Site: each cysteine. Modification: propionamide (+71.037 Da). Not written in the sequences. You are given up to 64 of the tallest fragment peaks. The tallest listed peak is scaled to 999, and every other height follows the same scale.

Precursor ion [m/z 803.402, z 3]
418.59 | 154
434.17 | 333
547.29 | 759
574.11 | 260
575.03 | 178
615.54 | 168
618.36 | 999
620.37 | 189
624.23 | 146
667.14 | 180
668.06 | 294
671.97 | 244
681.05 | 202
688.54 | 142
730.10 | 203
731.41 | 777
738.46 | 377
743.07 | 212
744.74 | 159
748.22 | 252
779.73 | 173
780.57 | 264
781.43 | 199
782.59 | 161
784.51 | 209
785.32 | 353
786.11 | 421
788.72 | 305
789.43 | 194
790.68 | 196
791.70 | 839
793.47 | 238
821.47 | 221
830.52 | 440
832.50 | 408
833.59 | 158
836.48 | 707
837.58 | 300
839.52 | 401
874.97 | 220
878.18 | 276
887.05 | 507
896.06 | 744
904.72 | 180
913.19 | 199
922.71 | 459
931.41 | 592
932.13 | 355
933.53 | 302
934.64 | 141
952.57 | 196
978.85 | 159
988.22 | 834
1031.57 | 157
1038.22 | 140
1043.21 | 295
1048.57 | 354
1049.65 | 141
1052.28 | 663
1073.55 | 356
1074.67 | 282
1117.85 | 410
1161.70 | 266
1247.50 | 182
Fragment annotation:
y_3+ +QMR	434.17
y_4+ +L	547.29
y_5+ +A	618.36
y_7+ +TL	832.50
y_8+ +T	933.53
y_9+ +D	1048.57
y_10+ +L	1161.70
y_12++ +DV	688.54
b_11+	1247.50
b_11++	624.23
b_12++ +L	681.05
b_13++ +D	738.46
b_17++	931.41
b_18++ +L	988.22
b_19++ +Q	1052.28
b_20++ +M	1117.85
y_9-NH3+	1031.57
b_11-H2O++	615.54
b_12-H2O++	671.97
b_19-H2O++	1043.21
y_6+ or b_6+	731.41
b_14++ or y_14++	788.72
b_15++ or y_15++	839.52
b_16++ or y_16++	896.06
y_7+ isotope	833.59
y_8+ isotope	934.64
y_9+ isotope	1049.65
Sequence: YIHM(ox)GLTSNDVLDTTLALQMR
Posterior probability: 99%
Alternatives: none close
Calculated monoisotopic mass: 2407.1876 Da; Bonds covered: 10 of 20; Order taken from the database: Y1-N9, D10-V11, T15-L16

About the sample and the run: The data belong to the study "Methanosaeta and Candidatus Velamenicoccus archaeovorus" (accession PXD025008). Protease for the digest: trypsin. Fragmentation was carried out by CID, with LTQ Orbitrap Velos as the instrument. Low-resolution MS/MS; allow 0.5 m/z on fragment masses.